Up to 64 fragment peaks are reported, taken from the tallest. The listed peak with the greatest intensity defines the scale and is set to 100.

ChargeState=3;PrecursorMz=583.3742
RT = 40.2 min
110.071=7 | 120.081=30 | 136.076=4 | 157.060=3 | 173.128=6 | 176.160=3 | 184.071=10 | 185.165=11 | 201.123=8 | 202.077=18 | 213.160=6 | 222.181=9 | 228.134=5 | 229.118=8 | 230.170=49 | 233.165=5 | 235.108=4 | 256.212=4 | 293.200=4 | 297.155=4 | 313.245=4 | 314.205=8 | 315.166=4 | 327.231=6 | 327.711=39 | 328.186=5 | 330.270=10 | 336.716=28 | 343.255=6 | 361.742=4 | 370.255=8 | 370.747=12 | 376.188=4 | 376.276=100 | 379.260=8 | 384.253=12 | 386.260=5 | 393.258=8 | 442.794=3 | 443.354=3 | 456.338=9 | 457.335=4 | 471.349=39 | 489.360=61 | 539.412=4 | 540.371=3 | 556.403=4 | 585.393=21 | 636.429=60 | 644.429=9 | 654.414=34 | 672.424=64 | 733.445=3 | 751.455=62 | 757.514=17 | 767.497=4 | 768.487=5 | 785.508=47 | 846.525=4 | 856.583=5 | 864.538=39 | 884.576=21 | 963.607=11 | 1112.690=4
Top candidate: K[TMT6plex]LNSLVIDFIK[TMT6plex]
Match probability: 90%
Runners-up: [TMT6plex]-KLNSLVIDFIK[TMT6plex] (5%)
Too few site-determining ions to place the modification firmly.
Calculated monoisotopic mass: 1747.1013 Da
Backbone bonds with an ion: 9 of 10
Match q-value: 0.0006
Order not fixed by the main ion series: K1-L2
Explained peaks (first sequence): y_1 = 376.276, b_4 = 672.424, y_4 = 751.455, y_2 = 489.360, y_3 = 636.429, tag ion = 230.170, b_5 = 785.508, b_2 = 471.349, b_4-H2O²⁺ = 327.711, y_5 = 864.538, b_4-H2O = 654.414, imm. F = 120.081, b_4²⁺ = 336.716, b_3 = 585.393, b_6 = 884.576, a_5 = 757.514, b_5-H2O²⁺ = 384.253, LV-CO internal = 185.165, y_6 = 963.607, a_1 = 330.270, a_4 = 644.429, ID internal = 229.118, SL internal = 201.123, b_5²⁺ = 393.258, SL-CO internal = 173.128, LV internal = 213.160, VID internal = 328.186, a_6 = 856.583, b_5-NH3 = 768.487, LN internal = 228.134, LNS internal = 315.166, b_5-H2O = 767.497, b_8 = 1112.690, b_3²⁺ = 293.200, IDF internal = 376.188, LNS-H2O internal = 297.155, y_5-H2O = 846.525, a_2 = 443.354, y_4-H2O = 733.445, b_6²⁺ = 442.794

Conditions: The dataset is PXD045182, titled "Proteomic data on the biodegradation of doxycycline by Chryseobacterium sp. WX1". Sample: Chryseobacterium sp. P567. Sample details: strain: WX1; material: cells; time: 24 h; medium: doxycycline degradation medium. The protease here was trypsin. Peptides were fragmented with HCD and the spectra were recorded on Orbitrap Exploris 480.